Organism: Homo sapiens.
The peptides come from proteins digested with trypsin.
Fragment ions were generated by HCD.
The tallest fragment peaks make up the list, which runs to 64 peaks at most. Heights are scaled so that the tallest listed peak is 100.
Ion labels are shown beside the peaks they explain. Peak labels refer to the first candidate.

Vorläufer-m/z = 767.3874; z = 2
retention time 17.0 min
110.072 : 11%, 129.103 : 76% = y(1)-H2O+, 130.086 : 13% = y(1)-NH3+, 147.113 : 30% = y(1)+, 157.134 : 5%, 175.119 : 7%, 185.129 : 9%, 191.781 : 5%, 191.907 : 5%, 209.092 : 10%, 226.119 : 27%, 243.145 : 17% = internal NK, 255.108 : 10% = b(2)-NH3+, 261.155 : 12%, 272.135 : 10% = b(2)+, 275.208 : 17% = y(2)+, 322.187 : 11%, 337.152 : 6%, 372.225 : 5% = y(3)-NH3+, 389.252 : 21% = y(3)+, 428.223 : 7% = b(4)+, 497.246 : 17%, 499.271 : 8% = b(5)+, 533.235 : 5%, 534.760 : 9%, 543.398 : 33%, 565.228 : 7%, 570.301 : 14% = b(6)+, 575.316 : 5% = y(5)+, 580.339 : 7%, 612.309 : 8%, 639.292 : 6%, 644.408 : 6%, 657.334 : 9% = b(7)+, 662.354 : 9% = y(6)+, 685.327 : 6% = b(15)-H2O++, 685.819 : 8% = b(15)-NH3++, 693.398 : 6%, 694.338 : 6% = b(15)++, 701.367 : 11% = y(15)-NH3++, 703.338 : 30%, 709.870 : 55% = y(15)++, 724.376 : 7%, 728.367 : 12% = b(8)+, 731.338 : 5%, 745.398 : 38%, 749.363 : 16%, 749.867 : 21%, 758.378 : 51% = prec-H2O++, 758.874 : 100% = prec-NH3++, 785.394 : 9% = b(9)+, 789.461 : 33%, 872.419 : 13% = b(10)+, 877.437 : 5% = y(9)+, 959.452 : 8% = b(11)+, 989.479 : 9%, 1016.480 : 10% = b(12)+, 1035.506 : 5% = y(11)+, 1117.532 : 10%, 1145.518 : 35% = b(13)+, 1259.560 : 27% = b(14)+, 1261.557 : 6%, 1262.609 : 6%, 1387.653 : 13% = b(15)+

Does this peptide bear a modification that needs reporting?
Modifications to report: none.

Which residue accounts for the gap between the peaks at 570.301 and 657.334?
Peak-to-peak difference 87.033; matches serine (S), residue mass 87.032.

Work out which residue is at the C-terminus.
Lysine, written K.

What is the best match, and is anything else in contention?
DRGVAASAGSSGENKK (prob. 0.99)

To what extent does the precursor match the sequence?
The theoretical m/z is 767.3844, which gives an error of +3.9 ppm.

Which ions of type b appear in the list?
b2, b4, b5, b6, b7, b8, b9, b10, b11, b12, b13, b14 and b15.

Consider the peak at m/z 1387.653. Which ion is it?
Ion: b(15)+. m/z: 1387.653. Corresponds to the first 15 residues (DRGVAASAGSSGENK), charge 1+.